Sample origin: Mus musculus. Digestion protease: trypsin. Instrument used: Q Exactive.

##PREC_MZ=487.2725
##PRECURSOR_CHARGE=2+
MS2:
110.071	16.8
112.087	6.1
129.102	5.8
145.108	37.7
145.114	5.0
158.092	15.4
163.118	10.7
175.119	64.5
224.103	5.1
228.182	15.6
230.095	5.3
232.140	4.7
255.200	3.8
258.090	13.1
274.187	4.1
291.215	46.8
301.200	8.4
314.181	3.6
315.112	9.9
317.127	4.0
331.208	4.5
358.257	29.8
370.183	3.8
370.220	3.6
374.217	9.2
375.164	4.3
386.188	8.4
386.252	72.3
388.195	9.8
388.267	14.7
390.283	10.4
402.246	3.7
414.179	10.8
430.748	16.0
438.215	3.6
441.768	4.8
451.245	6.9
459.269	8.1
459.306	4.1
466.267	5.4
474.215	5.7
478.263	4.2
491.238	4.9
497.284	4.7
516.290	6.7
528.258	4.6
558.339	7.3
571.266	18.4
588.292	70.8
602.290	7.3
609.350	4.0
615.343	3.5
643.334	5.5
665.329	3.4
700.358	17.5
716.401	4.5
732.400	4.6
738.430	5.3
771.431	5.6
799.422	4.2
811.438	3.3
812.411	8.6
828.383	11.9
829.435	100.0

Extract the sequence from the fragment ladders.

The precursor appears at m/z 487.2725 with charge 2+; its neutral mass is 972.530 Da.

y ions in order from the C-terminus, measured from water plus a proton (19.018):
y1 175.119: +156.101 = R
y2 274.187: +99.068 = V
y3 331.208: +57.021 = G
y4 491.238: +160.030 = C(+57.02)
y5 588.292: +97.054 = P
Last y -> MH+ (whole peptide): 385.25 = a gap that this step does not resolve

The b series is read from the N-terminus and starts from a proton (1.007):
b? 386.252: +385.245 = a gap that this step does not resolve
b? 643.334: +257.082 = a gap that fits C(+57.02) + P, or E + Q (order open)
b? 700.358: +57.024 = G
b? 799.422: +99.064 = V
Between the last b ion and the whole peptide (MH+ - H2O): 156.11 = R

Result: <gap 385.245>PC(cam)GVR, incomplete where a mass is shown.

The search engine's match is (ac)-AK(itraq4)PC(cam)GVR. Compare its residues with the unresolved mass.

Gap 385.245 -> (ac)-AK(itraq4) (385.245)
Calculated mass 972.530 Da; observed 972.530 Da.

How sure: secure
Fragment ions: imm(R-NH3) 112.087; intact tag 145.108; y1-NH3 158.092; y1 175.119; internal PC(cam)-CO 230.095; internal PC(cam) 258.090; y2 274.187; y3-NH3 314.181; internal PC(cam)G 315.112; internal C(cam)GV 317.127; y3 331.208; a2 358.257; b2 386.252; internal PC(cam)GV 414.179; y6 2+ 430.748; y4-NH3 474.215; p-H2O 2+ 478.263; y4 491.238; y5-NH3 571.266; y5 588.292; a4 615.343; b4 643.334; b5 700.358; a6 771.431; b6 799.422